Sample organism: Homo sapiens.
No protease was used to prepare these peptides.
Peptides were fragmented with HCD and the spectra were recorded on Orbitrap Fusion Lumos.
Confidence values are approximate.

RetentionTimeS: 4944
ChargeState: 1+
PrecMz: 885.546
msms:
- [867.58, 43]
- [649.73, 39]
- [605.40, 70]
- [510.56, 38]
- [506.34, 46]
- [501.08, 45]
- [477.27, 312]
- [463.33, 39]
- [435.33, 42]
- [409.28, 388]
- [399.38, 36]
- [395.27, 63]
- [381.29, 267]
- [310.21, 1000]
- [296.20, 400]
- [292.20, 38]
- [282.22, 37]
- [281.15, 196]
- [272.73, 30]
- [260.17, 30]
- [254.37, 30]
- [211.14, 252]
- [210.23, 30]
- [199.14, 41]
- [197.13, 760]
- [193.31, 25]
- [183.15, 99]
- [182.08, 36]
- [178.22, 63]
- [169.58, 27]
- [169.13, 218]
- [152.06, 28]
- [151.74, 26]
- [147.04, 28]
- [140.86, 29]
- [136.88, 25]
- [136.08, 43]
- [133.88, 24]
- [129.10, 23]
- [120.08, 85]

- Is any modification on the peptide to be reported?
  None to report.

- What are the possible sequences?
  VPIVPVVY [very high]

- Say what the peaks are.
  136.08 [imm Y]; 169.13 [a2+]; 182.08 [y1+]; 183.15 [internal-PI-CO]; 197.13 [b2+]; 199.14 [internal-VV]; 211.14 [internal-PI]; 281.15 [y2+]; 282.22 [a3+]; 296.20 [internal-VPV]; 310.21 [b3+]; 381.29 [a4+]; 395.27 [internal-VPVV]; 409.28 [b4+]; 477.27 [y4+]; 506.34 [b5+]; 605.40 [b6+]

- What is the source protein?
  1-acyl-sn-glycerol-3-phosphate acyltransferase beta (AGPAT2, O15120), residues 197 to 204.